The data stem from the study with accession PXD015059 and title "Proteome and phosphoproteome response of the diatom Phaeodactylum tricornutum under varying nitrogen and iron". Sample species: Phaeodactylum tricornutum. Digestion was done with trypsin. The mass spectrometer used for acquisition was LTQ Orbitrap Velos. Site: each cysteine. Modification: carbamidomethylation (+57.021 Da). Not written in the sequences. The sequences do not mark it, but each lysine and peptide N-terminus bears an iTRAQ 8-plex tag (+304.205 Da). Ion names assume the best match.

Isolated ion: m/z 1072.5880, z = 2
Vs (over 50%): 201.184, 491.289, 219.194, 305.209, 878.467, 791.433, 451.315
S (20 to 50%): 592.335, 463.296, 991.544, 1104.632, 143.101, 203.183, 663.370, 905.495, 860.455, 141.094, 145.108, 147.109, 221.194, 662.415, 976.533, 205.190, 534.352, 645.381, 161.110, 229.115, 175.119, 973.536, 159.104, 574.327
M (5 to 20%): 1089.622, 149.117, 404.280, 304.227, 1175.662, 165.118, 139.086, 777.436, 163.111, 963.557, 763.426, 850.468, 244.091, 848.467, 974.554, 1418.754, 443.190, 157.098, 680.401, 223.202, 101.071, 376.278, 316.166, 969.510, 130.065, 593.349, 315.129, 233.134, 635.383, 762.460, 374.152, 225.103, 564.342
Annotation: b1 at 491.289, intact tag at 305.209, b5 at 878.467, b4 at 791.433, y1 at 451.315, b2 at 592.335, a1 at 463.296, b6 at 991.544, b7 at 1104.632, b3 at 663.370, y6-CH4SO at 905.495, b5-H2O at 860.455, y7-CH4SO at 976.533, y2-CH4SO at 534.352, b6-H2O at 973.536, b2-H2O at 574.327, b8 at 1175.662, y4-CH4SO at 777.436, a6 at 963.557, a5 at 850.468, int. GAD at 244.091, y5-CH4SO at 848.467, b11 at 1418.754, imm. Q at 101.071, y6 at 969.510, int. ADQ at 315.129, a3 at 635.383, a2 at 564.342
Proposed peptides:
* WTAQSLLAGADQM[+15.9949]K (almost certain, 99%)
Error: +2.7 ppm
Bonds covered: 10 of 13
Protein: Eukaryotic translation initiation factor 3 subunit D (PTTT1_LOCUS9640, A0A8J9S1W0)
Protein positions: 281-294
Species: Phaeodactylum tricornutum